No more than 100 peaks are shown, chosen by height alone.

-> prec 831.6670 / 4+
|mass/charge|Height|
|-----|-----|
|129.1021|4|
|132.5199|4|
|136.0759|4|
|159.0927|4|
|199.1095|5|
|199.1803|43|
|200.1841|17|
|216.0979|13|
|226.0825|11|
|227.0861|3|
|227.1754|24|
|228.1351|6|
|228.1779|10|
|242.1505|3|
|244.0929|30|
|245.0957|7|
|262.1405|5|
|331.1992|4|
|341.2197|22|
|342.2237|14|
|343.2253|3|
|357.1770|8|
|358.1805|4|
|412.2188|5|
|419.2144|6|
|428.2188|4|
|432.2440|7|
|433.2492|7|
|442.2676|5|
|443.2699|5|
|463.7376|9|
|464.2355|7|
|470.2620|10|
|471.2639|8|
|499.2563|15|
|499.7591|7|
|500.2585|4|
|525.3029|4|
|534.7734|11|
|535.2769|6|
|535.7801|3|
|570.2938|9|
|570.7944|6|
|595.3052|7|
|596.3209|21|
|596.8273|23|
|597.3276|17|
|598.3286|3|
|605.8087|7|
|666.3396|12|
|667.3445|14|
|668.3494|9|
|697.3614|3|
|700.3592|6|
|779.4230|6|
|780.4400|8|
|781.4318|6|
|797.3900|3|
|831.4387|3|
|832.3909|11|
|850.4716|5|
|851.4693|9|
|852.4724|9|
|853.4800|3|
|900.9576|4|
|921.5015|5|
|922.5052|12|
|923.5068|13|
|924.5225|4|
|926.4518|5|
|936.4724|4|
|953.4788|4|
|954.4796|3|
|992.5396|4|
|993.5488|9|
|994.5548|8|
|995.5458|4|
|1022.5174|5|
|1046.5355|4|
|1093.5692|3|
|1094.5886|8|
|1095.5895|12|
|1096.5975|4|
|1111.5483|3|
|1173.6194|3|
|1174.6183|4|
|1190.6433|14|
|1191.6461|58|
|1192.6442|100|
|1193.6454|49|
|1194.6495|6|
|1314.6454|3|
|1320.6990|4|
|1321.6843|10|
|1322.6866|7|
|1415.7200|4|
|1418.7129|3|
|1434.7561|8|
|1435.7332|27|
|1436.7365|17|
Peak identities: 331.20 y3 +PSK; 797.39 y7; 953.48 y9 +GV; 1111.55 y11 +SA; 242.15 b2 +[+57.0215]-LA; 697.36 b6; 926.45 b9 +SAA; 129.10 y1-H2O; 428.22 y4-NH3; 1435.73 b16-H2O; 954.48 y9 isotope; 1436.74 b16-H2O isotope
Plausible peptides: {"[+57.0215]-LAQQQASAAAAAAAATAAATAATTTSAGVSHQNPSK": "30%"}
Precursor neutral mass: 3322.639 Da

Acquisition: enzyme=trypsin. Fragmentation mode: HCD.